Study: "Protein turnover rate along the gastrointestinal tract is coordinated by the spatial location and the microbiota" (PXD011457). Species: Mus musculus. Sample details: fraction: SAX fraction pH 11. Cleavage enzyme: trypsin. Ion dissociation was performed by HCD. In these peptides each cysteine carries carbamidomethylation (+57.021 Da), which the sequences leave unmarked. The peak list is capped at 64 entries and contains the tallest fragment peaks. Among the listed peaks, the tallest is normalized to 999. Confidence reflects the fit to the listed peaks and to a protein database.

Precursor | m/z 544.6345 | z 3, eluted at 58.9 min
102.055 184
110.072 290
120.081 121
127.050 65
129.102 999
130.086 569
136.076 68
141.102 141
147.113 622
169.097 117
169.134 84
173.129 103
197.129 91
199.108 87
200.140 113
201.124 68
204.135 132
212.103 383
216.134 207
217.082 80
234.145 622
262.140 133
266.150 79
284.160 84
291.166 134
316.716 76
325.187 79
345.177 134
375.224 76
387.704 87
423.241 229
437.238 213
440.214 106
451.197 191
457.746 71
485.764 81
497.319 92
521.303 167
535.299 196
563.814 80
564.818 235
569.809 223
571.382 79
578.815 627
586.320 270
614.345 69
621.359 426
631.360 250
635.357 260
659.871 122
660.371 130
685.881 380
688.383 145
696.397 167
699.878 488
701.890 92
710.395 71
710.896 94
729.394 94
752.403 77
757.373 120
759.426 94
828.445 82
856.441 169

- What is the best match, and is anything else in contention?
  RAERFNVPVSLESK
Probability correct: 99%

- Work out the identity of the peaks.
  y1 = 147.113, y2 = 234.145, y7 = 759.426, b6^2+ = 387.704, b7^2+ = 437.238, b8^2+ = 485.764, b9^2+ = 535.299, b10^2+ = 578.815, b11^2+ = 635.357, b12^2+ = 699.878, y1-18 = 129.102, y1-17 = 130.086, y2-18 = 216.134, y3-18 = 345.177, y13-18^2+ = 729.394, b6-17 = 757.373, b7-17 = 856.441, b10-18^2+ = 569.809, internal-VP-28 = 169.134, internal-SL-28 = 173.129, internal-VP = 197.129, internal-SL = 201.124, internal-ES = 217.082, internal-PVS-18 = 266.150, internal-PVS = 284.160, immonium E = 102.055, immonium F = 120.081

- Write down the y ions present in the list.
  y1, y2 and y7.